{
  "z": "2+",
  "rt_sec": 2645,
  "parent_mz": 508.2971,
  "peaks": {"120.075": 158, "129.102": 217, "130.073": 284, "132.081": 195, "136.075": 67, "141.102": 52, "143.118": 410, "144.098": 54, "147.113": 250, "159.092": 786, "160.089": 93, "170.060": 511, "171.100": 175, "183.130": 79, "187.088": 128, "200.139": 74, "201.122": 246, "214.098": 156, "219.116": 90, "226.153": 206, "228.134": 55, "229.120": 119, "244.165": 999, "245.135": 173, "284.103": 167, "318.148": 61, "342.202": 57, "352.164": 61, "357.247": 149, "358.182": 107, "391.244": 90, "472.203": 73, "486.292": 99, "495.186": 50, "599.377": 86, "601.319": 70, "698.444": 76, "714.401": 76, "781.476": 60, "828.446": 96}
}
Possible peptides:
* GLM[Oxidation]VLELPK 99%
Elemental formula: C46H82N10O13S; Share of listed intensity explained: 40%; Species: Homo sapiens; Observed mass: 1014.580 Da
Fragment ions: y1-H2O+ at 129.102, a2+ at 143.118, y1+ at 147.113, y2-H2O+ at 226.153, y2+ at 244.165, b3+ at 318.148, VLE internal at 342.202, y3+ at 357.247, y4+ at 486.292, y5+ at 599.377, y6+ at 698.444, y7-CH4SO+ at 781.476, y7-NH3+ at 828.446

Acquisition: Taxonomy: Homo sapiens. Conditions of this sample: strain: U2OS; material: cells; genotype: stable expression of 3xFlag-tagged C3orf33; treatment: anti-Flag affinity purification; medium: DMEM high glucose with 10% FBS; extract: anti-Flag bead eluate (3xFlag peptide competition). The proteins had been digested by trypsin. The mass spectrometer used for acquisition was Q Exactive.